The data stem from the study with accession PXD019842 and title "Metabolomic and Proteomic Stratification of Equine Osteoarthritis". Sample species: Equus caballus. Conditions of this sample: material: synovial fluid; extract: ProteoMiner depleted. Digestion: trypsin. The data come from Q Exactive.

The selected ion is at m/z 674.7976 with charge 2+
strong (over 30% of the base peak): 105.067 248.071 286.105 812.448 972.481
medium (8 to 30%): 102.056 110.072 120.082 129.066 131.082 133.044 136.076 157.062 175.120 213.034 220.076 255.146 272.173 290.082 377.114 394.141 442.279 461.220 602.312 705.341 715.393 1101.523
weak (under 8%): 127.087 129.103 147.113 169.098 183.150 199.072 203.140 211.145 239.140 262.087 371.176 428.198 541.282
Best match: SC[Carbamidomethyl]EC[Carbamidomethyl]PLC[Carbamidomethyl]GLPR
Confidence: near certain, 99%
Chemical formula: C53H89N17O18S3 | Calculated monoisotopic mass: 1347.5734 Da | Backbone bonds with an ion: 8 of 10 | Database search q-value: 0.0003 | Order taken from the database: S1-C2, G8-L9
Peak labels:
immonium E	102.056
immonium C(cam)	133.044
y1+	175.120
internal-PL-CO	183.150
internal-PL	211.145
a2+	220.076
b2+	248.071
y2-NH3+	255.146
internal-C[Carbamidomethyl]E-CO	262.087
y2+	272.173
internal-C[Carbamidomethyl]E	290.082
internal-C[Carbamidomethyl]PL	371.176
b3+	377.114
internal-PLC[Carbamidomethyl]G	428.198
y4+	442.279
internal-PLC[Carbamidomethyl]GL	541.282
y5+	602.312
y6+	715.393
y7+	812.448
y8+	972.481
y9+	1101.523